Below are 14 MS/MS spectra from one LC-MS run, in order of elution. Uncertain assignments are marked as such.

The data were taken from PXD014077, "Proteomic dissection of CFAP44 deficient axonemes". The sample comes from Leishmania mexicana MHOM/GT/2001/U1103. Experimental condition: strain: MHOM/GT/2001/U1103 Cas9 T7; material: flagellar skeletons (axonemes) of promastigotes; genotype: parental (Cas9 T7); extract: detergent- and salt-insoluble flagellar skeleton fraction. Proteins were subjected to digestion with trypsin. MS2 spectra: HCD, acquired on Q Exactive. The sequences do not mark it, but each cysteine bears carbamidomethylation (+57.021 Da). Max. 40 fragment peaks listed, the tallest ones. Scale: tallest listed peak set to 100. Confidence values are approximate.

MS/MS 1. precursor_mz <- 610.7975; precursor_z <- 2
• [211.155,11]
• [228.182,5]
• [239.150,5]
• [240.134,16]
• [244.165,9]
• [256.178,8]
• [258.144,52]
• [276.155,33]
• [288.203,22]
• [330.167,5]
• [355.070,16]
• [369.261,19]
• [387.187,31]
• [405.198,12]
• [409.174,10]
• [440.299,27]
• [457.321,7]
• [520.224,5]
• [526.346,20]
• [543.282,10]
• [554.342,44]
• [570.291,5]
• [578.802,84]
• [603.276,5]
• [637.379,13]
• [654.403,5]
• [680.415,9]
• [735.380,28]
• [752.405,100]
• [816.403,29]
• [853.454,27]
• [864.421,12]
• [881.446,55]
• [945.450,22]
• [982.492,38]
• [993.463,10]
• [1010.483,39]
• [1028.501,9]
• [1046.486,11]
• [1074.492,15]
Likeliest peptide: RVLANM[+15.9949]DEEK 90%
Interpreted peaks: 228.182 -> a2; 239.150 -> b2-NH3; 256.178 -> b2; 258.144 -> y2-H2O; 276.155 -> y2; 369.261 -> b3; 387.187 -> y3-H2O; 405.198 -> y3; 440.299 -> b4; 520.224 -> y4; 526.346 -> a5; 554.342 -> b5; 578.802 -> parent-CH4SO^2; 637.379 -> b6-CH4SO; 752.405 -> b7-CH4SO; 816.403 -> b7; 881.446 -> b8-CH4SO; 945.450 -> b8; 1046.486 -> y9-H2O; 1074.492 -> b9

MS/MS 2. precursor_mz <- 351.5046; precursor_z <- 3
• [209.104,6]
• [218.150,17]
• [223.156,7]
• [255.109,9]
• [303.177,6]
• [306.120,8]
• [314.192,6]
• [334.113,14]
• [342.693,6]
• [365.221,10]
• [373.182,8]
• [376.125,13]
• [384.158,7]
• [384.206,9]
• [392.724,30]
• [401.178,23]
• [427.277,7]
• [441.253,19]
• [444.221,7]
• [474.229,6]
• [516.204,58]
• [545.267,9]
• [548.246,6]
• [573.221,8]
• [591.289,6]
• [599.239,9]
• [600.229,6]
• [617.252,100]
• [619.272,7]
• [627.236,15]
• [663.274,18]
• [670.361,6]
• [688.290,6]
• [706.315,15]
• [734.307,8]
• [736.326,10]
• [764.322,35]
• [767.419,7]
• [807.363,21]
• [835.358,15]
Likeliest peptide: ATDREDFAK 90%
Interpreted peaks: 218.150 -> y2; 365.221 -> y3; 444.221 -> b4; 688.290 -> b6; 807.363 -> a7; 835.358 -> b7

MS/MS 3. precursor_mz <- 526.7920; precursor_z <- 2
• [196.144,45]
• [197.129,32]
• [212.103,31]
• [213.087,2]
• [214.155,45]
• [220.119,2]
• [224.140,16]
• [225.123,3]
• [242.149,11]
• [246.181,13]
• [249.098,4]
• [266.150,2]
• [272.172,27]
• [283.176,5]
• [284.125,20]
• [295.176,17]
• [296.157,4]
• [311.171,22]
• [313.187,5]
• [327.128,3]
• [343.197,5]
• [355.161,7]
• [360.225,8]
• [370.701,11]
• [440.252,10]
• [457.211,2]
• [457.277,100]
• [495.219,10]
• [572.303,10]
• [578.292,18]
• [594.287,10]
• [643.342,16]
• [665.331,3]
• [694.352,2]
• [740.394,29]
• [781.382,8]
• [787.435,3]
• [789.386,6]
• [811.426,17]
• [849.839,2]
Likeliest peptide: QIAPADPNVK 99%
Interpreted peaks: 212.103 -> internal-PN; 213.087 -> internal-DP; 214.155 -> a2; 224.140 -> b2-H2O; 225.123 -> b2-NH3; 242.149 -> b2; 246.181 -> y2; 284.125 -> internal-PAD; 295.176 -> b3-H2O; 296.157 -> b3-NH3; 311.171 -> internal-PNV; 313.187 -> b3; 327.128 -> internal-DPN; 343.197 -> y3-NH3; 355.161 -> internal-APAD; 360.225 -> y3; 370.701 -> y7^2; 440.252 -> y4-NH3; 457.277 -> y4; 495.219 -> internal-PADPN; 572.303 -> y5; 578.292 -> b6-H2O; 594.287 -> internal-PADPNV; 643.342 -> y6; 740.394 -> y7; 789.386 -> b8-H2O; 811.426 -> y8

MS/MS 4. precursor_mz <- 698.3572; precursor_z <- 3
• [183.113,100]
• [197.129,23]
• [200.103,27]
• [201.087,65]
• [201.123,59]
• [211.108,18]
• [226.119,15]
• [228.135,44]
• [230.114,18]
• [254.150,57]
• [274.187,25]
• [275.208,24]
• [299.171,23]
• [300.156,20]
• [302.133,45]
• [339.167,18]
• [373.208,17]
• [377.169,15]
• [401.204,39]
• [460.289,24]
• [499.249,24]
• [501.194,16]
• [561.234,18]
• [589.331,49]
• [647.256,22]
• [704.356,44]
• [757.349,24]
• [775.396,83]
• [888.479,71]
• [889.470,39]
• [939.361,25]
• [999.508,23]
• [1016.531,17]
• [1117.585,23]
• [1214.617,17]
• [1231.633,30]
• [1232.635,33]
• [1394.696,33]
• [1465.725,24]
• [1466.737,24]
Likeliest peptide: VTAEVQAYNTQLADENAKK 99%
Interpreted peaks: 183.113 -> b2-H2O; 200.103 -> internal-QA; 201.087 -> internal-AE; 201.123 -> b2; 228.135 -> internal-VQ; 230.114 -> internal-TQ; 254.150 -> b3-H2O; 275.208 -> y2; 299.171 -> internal-VQA; 300.156 -> internal-AEV; 302.133 -> internal-TAE; 373.208 -> a4; 401.204 -> b4; 460.289 -> y4; 589.331 -> y5; 704.356 -> y6; 775.396 -> y7; 888.479 -> y8; 999.508 -> y9-NH3; 1016.531 -> y9; 1117.585 -> y10; 1231.633 -> y11; 1232.635 -> y11 isotope; 1394.696 -> y12; 1465.725 -> y13; 1466.737 -> y13 isotope

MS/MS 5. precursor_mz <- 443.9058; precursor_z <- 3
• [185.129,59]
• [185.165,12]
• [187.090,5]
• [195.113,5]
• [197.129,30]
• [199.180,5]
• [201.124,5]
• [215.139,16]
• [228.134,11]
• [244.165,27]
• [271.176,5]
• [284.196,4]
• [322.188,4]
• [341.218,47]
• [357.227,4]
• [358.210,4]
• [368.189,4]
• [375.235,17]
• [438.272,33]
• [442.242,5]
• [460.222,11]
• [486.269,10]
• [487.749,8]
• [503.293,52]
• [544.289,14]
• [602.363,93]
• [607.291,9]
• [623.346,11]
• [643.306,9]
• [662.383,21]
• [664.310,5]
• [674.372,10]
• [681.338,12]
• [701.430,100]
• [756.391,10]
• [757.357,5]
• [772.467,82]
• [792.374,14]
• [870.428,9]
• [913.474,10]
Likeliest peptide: EILDRIEENAK 60%
Interpreted peaks: 201.124 -> y2-NH3; 215.139 -> a2; 487.749 -> y8^2; 544.289 -> y9^2
Likely co-fragmented peptide: IAVVQSLR, 2+, precursor 443.28. Ions: 185.129 -> b2; 284.196 -> b3; 375.235 -> y3; 503.293 -> y4; 602.363 -> y5; 701.430 -> y6; 772.467 -> y7

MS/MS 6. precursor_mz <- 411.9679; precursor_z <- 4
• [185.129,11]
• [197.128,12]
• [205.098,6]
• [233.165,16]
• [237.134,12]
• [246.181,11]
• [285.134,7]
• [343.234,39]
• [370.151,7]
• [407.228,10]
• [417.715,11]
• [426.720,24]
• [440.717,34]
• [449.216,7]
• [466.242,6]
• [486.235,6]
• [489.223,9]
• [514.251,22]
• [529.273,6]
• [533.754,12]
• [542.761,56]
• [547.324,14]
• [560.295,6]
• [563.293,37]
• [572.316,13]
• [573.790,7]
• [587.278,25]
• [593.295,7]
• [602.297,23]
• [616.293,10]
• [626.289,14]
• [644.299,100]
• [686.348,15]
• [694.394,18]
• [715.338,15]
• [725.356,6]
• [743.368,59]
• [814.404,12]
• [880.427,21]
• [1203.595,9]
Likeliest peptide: AGTVRDDVHFGFPVK 90%
Interpreted peaks: 246.181 -> y2; 343.234 -> y3; 547.324 -> y5; 694.394 -> y6; 715.338 -> b7; 814.404 -> b8

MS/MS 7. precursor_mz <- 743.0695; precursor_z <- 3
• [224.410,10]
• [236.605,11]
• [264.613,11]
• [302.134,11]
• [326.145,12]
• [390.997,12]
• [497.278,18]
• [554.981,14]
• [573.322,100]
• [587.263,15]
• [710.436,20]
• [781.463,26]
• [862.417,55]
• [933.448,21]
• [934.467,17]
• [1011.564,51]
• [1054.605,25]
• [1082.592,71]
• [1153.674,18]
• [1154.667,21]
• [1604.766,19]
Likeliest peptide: LRQQLAATEAVIASSDPTVEK 90%
Interpreted peaks: 302.134 -> internal-ATE; 497.278 -> b9-H2O^2; 573.322 -> y5; 710.436 -> b6; 781.463 -> b7; 862.417 -> y8; 933.448 -> y9; 1011.564 -> b9; 1082.592 -> b10

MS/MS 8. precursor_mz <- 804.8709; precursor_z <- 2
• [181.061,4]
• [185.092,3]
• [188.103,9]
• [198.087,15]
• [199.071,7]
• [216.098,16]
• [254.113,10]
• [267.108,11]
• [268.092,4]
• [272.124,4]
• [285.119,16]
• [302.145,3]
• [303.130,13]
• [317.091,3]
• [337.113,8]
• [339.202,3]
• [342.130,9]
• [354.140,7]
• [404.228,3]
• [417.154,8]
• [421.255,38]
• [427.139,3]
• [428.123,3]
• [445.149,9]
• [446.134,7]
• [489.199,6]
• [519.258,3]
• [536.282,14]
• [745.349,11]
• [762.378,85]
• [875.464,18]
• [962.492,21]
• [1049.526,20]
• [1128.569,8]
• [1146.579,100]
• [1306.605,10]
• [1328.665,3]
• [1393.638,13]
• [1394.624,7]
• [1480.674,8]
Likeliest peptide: QSSCPSSLPEDFVR 99%
Interpreted peaks: 185.092 -> internal-PS; 188.103 -> a2; 198.087 -> b2-H2O; 199.071 -> b2-NH3; 216.098 -> b2; 254.113 -> internal-PSS-H2O; 272.124 -> internal-PSS; 285.119 -> b3-H2O; 303.130 -> b3; 342.130 -> internal-PED; 404.228 -> y3-NH3; 421.255 -> y3; 445.149 -> b4-H2O; 446.134 -> b4-NH3; 489.199 -> internal-PEDF; 519.258 -> y4-NH3; 536.282 -> y4; 745.349 -> y6-NH3; 762.378 -> y6; 875.464 -> y7; 962.492 -> y8; 1049.526 -> y9; 1128.569 -> y10-H2O; 1146.579 -> y10; 1306.605 -> y11; 1393.638 -> y12; 1480.674 -> y13

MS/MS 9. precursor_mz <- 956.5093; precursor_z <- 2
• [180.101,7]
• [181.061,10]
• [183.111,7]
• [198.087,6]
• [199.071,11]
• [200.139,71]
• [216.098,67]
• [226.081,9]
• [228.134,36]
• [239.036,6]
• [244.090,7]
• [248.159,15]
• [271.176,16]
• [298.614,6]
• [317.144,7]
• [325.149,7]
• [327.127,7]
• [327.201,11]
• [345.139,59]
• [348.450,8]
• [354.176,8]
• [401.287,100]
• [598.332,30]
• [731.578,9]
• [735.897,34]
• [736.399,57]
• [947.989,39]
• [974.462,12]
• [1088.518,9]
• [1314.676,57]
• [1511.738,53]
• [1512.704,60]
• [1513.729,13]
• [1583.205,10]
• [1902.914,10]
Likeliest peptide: NIVDRPLNQTNMDLLR 90%
Interpreted peaks: 198.087 -> internal-TN-H2O; 200.139 -> a2; 216.098 -> internal-TN; 228.134 -> b2; 271.176 -> y2-NH3; 327.201 -> b3; 401.287 -> y3; 598.332 -> b5; 735.897 -> y12^2; 736.399 -> y12^2 isotope; 947.989 -> parent-NH3^2; 1314.676 -> y11; 1511.738 -> b13

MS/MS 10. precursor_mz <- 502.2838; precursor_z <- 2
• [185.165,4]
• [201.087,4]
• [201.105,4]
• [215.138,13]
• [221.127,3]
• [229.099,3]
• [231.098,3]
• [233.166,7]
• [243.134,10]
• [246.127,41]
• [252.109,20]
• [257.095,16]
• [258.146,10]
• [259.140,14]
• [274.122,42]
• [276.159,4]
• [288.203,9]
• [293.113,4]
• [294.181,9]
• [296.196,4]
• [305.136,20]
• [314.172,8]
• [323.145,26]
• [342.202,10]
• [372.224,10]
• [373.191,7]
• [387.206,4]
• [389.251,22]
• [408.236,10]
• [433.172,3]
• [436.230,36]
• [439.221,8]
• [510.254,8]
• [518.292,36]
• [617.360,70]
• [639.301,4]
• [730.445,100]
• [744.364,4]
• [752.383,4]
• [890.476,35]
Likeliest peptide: LCLVELTR 99%
Interpreted peaks: 215.138 -> internal-LT; 243.134 -> internal-EL; 246.127 -> a2; 259.140 -> y2-NH3; 274.122 -> b2; 342.202 -> internal-LVE; 372.224 -> y3-NH3; 373.191 -> internal-CLV; 387.206 -> b3; 389.251 -> y3; 518.292 -> y4; 617.360 -> y5; 730.445 -> y6; 890.476 -> y7

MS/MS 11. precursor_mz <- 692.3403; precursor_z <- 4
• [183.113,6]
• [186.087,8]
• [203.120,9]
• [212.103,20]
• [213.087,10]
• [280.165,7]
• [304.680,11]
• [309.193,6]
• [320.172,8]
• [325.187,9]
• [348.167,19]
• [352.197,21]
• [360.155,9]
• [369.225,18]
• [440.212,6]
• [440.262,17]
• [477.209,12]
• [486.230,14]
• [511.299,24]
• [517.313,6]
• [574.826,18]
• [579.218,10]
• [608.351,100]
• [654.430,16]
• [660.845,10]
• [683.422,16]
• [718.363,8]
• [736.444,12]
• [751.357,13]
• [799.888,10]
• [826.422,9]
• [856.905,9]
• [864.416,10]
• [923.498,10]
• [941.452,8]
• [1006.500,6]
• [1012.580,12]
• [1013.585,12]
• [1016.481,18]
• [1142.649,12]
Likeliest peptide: KNAGDPNILHYYDPNIDSMPAAPPR 90%
Interpreted peaks: 186.087 -> internal-NA; 212.103 -> internal-PN; 213.087 -> internal-DP; 304.680 -> y6^2; 325.187 -> internal-PNI; 352.197 -> y3-NH3; 369.225 -> y3; 440.212 -> internal-DPNI; 440.262 -> y4; 486.230 -> b5; 511.299 -> y5; 579.218 -> internal-HYYD; 608.351 -> y6; 751.357 -> b13^2; 799.888 -> b14^2; 826.422 -> y8; 856.905 -> b15^2; 923.498 -> b9; 941.452 -> y9

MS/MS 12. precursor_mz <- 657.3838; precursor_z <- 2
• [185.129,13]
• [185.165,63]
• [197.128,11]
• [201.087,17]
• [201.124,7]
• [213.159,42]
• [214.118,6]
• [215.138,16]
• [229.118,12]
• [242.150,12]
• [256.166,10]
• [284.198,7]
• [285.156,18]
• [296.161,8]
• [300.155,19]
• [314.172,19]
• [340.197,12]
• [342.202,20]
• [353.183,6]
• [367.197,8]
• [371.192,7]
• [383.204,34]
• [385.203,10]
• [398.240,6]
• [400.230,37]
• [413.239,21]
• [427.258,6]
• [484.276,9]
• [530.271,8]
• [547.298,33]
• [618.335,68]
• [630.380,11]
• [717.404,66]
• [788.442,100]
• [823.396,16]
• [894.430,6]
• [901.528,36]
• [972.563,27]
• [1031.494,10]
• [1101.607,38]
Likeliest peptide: LVEALAVAFPAGR 99%
Interpreted peaks: 185.129 -> internal-AL; 185.165 -> a2; 201.087 -> internal-EA; 201.124 -> internal-VE-CO; 213.159 -> b2; 229.118 -> internal-VE; 242.150 -> internal-AVA; 256.166 -> internal-ALA; 284.198 -> internal-LAV; 296.161 -> internal-EAL-H2O; 300.155 -> internal-VEA; 314.172 -> internal-EAL; 342.202 -> b3; 383.204 -> y4-NH3; 400.230 -> y4; 413.239 -> b4; 530.271 -> y5-NH3; 547.298 -> y5; 618.335 -> y6; 717.404 -> y7; 788.442 -> y8; 901.528 -> y9; 972.563 -> y10; 1101.607 -> y11

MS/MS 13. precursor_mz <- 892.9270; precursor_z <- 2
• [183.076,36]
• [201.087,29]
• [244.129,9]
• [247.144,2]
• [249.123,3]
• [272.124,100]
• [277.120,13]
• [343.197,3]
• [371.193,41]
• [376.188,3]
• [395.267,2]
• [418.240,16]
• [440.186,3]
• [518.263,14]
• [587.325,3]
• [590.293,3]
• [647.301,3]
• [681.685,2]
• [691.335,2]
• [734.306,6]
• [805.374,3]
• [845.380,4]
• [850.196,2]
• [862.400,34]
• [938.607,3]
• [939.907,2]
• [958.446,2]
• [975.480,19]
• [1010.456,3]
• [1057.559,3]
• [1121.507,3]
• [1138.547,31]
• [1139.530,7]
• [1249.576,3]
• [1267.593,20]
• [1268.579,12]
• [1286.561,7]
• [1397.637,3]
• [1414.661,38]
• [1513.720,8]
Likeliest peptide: [+42.0106]-SAAVFEYLGNTGDRDK 99%
Interpreted peaks: 183.076 -> b2-H2O; 201.087 -> b2; 244.129 -> a3; 247.144 -> internal-VF; 249.123 -> internal-FE-CO; 272.124 -> b3; 277.120 -> internal-FE; 343.197 -> a4; 371.193 -> b4; 376.188 -> internal-VFE; 418.240 -> y3; 518.263 -> b5; 590.293 -> y5; 647.301 -> b6; 691.335 -> y6; 805.374 -> y7; 845.380 -> y8-NH3; 862.400 -> y8; 958.446 -> y9-NH3; 975.480 -> y9; 1121.507 -> y10-NH3; 1138.547 -> y10; 1249.576 -> y11-H2O; 1267.593 -> y11; 1397.637 -> y12-NH3; 1414.661 -> y12; 1513.720 -> y13

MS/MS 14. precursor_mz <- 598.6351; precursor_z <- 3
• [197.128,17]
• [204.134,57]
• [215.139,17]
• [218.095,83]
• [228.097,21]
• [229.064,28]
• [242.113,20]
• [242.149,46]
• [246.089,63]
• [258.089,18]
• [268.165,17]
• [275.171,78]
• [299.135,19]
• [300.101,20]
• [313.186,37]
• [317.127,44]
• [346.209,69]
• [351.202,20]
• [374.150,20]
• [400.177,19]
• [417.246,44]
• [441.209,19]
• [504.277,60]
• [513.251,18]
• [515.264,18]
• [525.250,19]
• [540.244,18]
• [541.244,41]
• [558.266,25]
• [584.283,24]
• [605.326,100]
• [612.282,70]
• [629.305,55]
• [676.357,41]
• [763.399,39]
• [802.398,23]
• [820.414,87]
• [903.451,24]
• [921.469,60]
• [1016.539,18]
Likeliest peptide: NMAGLAAMLTGSATSAAAGK 99%
Interpreted peaks: 197.128 -> internal-LT-H2O; 204.134 -> y2; 215.139 -> internal-LT; 218.095 -> a2; 229.064 -> b2-NH3; 242.149 -> internal-AGL; 246.089 -> b2; 275.171 -> y3; 300.101 -> b3-NH3; 313.186 -> internal-AGLA; 317.127 -> b3; 346.209 -> y4; 374.150 -> b4; 417.246 -> y5; 504.277 -> y6; 541.244 -> b6-NH3; 558.266 -> b6; 605.326 -> y7; 612.282 -> b7-NH3; 629.305 -> b7; 676.357 -> y8; 763.399 -> y9; 802.398 -> y10-H2O; 820.414 -> y10; 903.451 -> y11-H2O; 921.469 -> y11; 1016.539 -> y12-H2O